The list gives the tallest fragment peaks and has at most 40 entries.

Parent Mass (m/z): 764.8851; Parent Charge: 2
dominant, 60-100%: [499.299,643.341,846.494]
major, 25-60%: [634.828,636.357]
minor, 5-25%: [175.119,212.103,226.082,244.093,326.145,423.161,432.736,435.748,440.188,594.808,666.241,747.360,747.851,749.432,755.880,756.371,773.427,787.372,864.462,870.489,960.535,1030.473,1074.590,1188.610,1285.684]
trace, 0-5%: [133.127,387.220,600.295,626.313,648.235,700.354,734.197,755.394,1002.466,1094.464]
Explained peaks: 175.119: y1 +R; 499.299: y4 +PNL; 636.357: y5 +H; 749.432: y6 +I; 846.494: y7 +P; 960.535: y8 +N; 1074.590: y9 +N; 1188.610: y10 +N; 594.808: y10^2; 1285.684: y11 +P; 643.341: y11^2; 700.354: y12^2 +N; 244.093: b2 +EN; 1030.473: b9; 634.828: y11-NH3^2; 226.082: b2-H2O; 666.241: b6-NH3; 755.880: precursor-H2O^2; 756.371: precursor-NH3^2; 212.103: internal-NP; 326.145: internal-NPN; 440.188: internal-NPNN
Rank 1: ENPNNNPIHPNLR, probability 0.99
PTMs: none | Error: +0.9 ppm | Explained intensity: 81% | Bonds covered: 10 of 12 | Protein's organism: Homo sapiens | Order taken from the database: P10-L12

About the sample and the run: The analysed material came from Homo sapiens. Experimental condition: strain: HCA2-hTert; material: primary fibroblasts; genotype: wild type; treatment: heavy SILAC labeling (13C6 Arg, 13C6 Lys); time: 4 days of labeling; medium: SILAC MEM with 15% dialyzed FBS; setting: confluent quiescent culture; fraction: 4. The method of fragmentation was HCD.